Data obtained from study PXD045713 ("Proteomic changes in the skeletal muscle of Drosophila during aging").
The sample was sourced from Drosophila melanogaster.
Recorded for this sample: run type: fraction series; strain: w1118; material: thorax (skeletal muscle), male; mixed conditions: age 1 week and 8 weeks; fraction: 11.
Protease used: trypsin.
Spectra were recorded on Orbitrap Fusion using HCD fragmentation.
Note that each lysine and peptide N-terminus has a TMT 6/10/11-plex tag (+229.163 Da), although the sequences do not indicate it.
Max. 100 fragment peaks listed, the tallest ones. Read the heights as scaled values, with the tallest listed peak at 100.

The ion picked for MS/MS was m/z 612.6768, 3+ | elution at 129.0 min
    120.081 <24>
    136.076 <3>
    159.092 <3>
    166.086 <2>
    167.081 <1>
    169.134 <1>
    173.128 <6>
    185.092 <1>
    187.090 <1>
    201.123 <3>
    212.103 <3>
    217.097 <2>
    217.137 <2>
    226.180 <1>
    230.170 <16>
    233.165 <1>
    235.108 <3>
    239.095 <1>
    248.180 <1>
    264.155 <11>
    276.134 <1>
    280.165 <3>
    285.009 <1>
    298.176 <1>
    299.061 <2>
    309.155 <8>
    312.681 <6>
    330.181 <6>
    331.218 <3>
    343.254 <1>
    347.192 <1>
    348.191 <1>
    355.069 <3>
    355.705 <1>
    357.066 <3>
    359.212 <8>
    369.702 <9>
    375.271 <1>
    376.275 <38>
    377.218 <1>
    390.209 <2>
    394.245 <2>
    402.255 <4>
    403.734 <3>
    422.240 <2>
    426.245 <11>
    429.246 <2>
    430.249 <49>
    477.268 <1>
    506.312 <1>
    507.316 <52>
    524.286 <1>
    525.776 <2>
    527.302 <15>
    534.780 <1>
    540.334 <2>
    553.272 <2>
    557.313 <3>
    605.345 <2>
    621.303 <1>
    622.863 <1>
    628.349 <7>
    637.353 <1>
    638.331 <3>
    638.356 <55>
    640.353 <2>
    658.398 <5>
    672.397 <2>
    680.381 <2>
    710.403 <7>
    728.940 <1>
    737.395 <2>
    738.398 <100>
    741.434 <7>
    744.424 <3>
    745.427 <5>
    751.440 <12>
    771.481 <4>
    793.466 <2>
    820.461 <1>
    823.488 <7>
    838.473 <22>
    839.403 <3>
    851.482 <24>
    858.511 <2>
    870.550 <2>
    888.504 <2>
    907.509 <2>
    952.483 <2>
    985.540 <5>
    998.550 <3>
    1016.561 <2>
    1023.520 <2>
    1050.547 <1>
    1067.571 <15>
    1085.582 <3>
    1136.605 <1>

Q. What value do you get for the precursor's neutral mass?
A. 1835.009 Da, which is the difference m/z − 1.00728 multiplied by 3.

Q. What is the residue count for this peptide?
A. Its length is 12 residues.

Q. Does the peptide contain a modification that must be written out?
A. No modifications to list.

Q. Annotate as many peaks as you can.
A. 376.28 is y1 +K | 507.32 is y2 +M | 638.36 is y3 +M | 751.44 is y4 +I | 838.47 is y5 +S | 985.54 is y6 +F | 359.21 is b1 +E | 430.25 is b2 +A | 527.30 is b3 +P | 738.40 is b5 +PN | 851.48 is b6 +L | 998.55 is b7 +F | 1085.58 is b8 +S | 820.46 is y5-H2O | 1067.57 is b8-H2O | 331.22 is a1 | 402.26 is a2 | 710.40 is a5 | 823.49 is a6 | 173.13 is internal SI-CO | 201.12 is internal SI | 212.10 is internal PN | 217.10 is internal FS-H2O | 235.11 is internal FS | 309.16 is internal PPN | 330.18 is internal LFS-H2O | 348.19 is internal LFS | 422.24 is internal PPNL | 120.08 is Imm-F | 230.17 is tag ion

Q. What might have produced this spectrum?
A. EAPPNLFSIMMK, probability 99%

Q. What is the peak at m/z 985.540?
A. At m/z 985.540: y6, corresponding to the last 6 residues (FSIMMK), charge 1+.

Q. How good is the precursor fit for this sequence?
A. By calculation the m/z is 612.6770, which means an error of -0.3 ppm.